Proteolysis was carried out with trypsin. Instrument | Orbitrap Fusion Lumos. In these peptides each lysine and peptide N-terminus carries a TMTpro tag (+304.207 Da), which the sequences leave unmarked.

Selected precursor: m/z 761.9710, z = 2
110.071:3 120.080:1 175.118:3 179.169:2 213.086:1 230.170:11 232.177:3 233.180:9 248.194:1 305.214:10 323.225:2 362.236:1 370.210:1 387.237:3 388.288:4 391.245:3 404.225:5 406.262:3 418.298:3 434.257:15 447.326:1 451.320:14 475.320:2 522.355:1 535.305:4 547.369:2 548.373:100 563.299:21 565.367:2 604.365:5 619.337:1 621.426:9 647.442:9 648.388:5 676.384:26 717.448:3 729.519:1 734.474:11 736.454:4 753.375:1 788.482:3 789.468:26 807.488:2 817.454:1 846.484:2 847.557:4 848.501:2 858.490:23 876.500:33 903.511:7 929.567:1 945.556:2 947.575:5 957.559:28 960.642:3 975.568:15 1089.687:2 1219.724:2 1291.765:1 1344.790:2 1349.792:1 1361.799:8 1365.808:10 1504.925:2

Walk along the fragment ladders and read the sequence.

With a charge of 2+, the precursor at m/z 761.9710 amounts to 1521.927 Da as a neutral molecule.

The y series is read from the C-terminus and starts from water plus a proton (19.018):
y1 451.320: +432.302 = K(+304.21)
y2 548.373: +97.053 = P
y3 647.442: +99.069 = V
y4 734.474: +87.032 = S
y5 847.557: +113.083 = L/I
y6 960.642: +113.085 = L/I
y7 1089.687: +129.045 = E
What is left from the last y ion to MH+: 433.25 = E with the terminal +304.21

b series, N-terminal residue first, counted from a proton (1.007):
b1 434.257: +433.250 = E with the terminal +304.21
b2 563.299: +129.042 = E
b3 676.384: +113.085 = L/I
b4 789.468: +113.084 = L/I
b5 876.500: +87.032 = S
b6 975.568: +99.068 = V
Going from the last b ion to the whole peptide (MH+ minus water): 529.36 = possibly K(+304.21) + P

Peptide: EELLSVPK | calculated mass: 1521.926 Da. The steps do not tell L from I, so the letters chosen there are not shown by the ladders.

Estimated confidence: high
What each peak is:
m/z 451.320: y1
m/z 548.373: y2
m/z 647.442: y3
m/z 734.474: y4
m/z 847.557: y5
m/z 960.642: y6
m/z 1089.687: y7
m/z 434.257: b1
m/z 563.299: b2
m/z 676.384: b3
m/z 789.468: b4
m/z 876.500: b5
m/z 975.568: b6
m/z 717.448: y4-NH3
m/z 858.490: b5-H2O
m/z 957.559: b6-H2O
m/z 406.262: a1
m/z 535.305: a2
m/z 648.388: a3
m/z 848.501: a5
m/z 947.575: a6
m/z 305.214: cleaved tag